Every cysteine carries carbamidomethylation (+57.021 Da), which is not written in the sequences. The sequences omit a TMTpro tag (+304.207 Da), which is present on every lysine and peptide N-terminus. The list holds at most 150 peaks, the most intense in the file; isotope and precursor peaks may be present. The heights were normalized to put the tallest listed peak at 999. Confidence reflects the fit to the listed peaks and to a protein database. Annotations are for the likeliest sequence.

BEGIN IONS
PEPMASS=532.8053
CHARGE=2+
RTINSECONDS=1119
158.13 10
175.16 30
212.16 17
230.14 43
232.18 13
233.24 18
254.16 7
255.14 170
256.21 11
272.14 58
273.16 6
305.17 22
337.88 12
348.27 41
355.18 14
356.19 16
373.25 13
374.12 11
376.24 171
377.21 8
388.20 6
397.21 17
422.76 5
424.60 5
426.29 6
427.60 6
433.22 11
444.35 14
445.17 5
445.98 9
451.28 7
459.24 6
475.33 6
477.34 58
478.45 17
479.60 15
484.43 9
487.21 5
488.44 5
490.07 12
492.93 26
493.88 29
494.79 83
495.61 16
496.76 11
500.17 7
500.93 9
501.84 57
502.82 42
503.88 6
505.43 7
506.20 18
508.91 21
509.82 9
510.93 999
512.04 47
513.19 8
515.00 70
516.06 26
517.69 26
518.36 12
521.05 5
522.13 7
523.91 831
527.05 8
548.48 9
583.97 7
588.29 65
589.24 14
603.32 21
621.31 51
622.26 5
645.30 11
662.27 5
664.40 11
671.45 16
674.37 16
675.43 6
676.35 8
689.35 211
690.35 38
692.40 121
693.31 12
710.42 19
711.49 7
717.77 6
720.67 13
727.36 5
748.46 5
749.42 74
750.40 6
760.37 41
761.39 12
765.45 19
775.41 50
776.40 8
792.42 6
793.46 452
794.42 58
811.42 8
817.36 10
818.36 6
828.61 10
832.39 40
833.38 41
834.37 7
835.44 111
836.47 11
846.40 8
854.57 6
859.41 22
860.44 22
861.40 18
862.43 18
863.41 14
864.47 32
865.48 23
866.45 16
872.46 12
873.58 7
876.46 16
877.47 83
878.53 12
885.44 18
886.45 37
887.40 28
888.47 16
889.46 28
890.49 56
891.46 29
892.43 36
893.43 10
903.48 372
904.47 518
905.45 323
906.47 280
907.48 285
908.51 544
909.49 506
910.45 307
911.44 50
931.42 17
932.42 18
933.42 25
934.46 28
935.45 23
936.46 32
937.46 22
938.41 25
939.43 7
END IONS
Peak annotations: 175.16 is y1 | 272.14 is y2 | 588.29 is y6 | 689.35 is y7 | 376.24 is b1 | 477.34 is b2 | 621.31 is b4 | 692.40 is b5 | 793.46 is b6 | 890.49 is b7 | 255.14 is y2-NH3 | 603.32 is b4-H2O | 775.41 is b6-H2O | 348.27 is a1 | 523.91 is precursor-H2O(2+) | 377.21 is b1 13C | 478.45 is b2 13C | 589.24 is y6 13C | 622.26 is b4 13C | 690.35 is y7 13C | 693.31 is b5 13C | 776.40 is b6-H2O 13C | 794.42 is b6 13C | 891.46 is b7 13C
What it could be: {"ATGSATPR": "99%"}
Mods: only the fixed ones
Chemical formula: C38[13C]7H78N12[15N]2O15
Error: +1.3 ppm
Explained intensity: 29%
Bond coverage: 6 of 7
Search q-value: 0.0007

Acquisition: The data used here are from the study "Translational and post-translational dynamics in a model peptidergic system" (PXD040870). The specimen is from Rattus norvegicus. Enzyme used for proteolysis: trypsin. Measured on Orbitrap Fusion Lumos (CID). Fragment m/z values are accurate only to about 0.5.